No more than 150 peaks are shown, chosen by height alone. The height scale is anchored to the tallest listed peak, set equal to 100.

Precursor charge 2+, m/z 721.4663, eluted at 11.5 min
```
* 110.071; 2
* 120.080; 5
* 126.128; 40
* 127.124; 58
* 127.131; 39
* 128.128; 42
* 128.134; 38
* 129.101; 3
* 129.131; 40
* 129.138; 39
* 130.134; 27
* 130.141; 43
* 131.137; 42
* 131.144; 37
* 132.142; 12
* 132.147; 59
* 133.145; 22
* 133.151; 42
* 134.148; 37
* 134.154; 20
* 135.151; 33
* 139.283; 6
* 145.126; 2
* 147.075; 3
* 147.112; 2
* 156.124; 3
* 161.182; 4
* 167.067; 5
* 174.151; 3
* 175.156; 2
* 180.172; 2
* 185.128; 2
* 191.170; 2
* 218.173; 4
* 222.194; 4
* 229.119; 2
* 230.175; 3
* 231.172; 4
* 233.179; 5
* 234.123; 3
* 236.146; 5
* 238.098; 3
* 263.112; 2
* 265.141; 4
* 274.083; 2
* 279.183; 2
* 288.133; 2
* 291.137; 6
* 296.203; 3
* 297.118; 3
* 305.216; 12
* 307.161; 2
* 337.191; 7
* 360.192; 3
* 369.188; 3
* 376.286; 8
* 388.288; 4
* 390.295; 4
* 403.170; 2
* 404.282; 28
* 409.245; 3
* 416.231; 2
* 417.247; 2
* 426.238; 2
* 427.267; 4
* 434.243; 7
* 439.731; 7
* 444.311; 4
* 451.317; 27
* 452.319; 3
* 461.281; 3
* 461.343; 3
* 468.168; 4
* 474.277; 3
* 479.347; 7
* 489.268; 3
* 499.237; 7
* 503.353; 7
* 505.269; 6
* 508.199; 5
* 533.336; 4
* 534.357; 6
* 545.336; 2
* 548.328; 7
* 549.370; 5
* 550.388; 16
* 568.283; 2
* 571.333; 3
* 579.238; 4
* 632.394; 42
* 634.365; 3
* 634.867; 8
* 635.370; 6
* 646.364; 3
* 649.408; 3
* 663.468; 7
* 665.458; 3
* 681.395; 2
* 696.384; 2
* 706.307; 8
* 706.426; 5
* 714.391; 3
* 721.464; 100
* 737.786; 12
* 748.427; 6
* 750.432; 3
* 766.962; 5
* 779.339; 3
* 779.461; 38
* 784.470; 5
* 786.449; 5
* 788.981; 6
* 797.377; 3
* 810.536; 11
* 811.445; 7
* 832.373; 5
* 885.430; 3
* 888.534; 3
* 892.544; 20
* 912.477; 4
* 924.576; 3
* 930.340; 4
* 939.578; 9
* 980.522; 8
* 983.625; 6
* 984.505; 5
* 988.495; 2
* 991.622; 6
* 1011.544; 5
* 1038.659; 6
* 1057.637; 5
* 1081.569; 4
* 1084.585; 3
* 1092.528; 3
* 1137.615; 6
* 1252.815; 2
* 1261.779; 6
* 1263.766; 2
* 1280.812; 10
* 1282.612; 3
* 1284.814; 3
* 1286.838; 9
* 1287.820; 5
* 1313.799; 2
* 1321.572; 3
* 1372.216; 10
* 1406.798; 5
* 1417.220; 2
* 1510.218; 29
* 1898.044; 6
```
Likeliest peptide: [TMTpro]-VVEFLVK[TMTpro]
Chance of being right: 99%
Monoisotopic mass: 1440.9201 Da; Matched intensity: 67%; Bonds covered: 6 of 6; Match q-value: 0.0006; Source protein: Cyclin-dependent kinase 4 inhibitor C (CDKN2C, P42773); Position in protein: 118-124; Taxon: Homo sapiens; Order not shown by the fragments: none
Fragment assignments: 451.317 y1, 550.388 y2, 663.468 y3, 810.536 y4, 939.578 y5, 1038.659 y6, 404.282 b1, 503.353 b2, 632.394 b3, 779.461 b4, 892.544 b5, 991.622 b6, 461.281 y5-H2O++, 376.286 a1, 721.464 prec++, 489.268 internal VEFL, 120.080 Imm-F, 305.216 intact tag, 126.128 reporter ion, 127.124 reporter ion, 127.131 reporter ion, 128.128 reporter ion, 128.134 reporter ion, 129.131 reporter ion, 129.138 reporter ion, 130.134 reporter ion, 130.141 reporter ion, 131.137 reporter ion, 131.144 reporter ion, 132.142 reporter ion, 132.147 reporter ion, 133.145 reporter ion, 133.151 reporter ion, 134.148 reporter ion, 134.154 reporter ion, 135.151 reporter ion, 452.319 y1 iso1

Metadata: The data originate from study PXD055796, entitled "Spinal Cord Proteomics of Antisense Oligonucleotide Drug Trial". This one is from Homo sapiens. Recorded for this sample: run type: fraction series; material: spinal cord tissue; extract: high-pH reversed-phase peptide fraction; fraction: 25. The sample was digested using trypsin. Fragment spectra were generated by HCD and measured on Orbitrap Astral.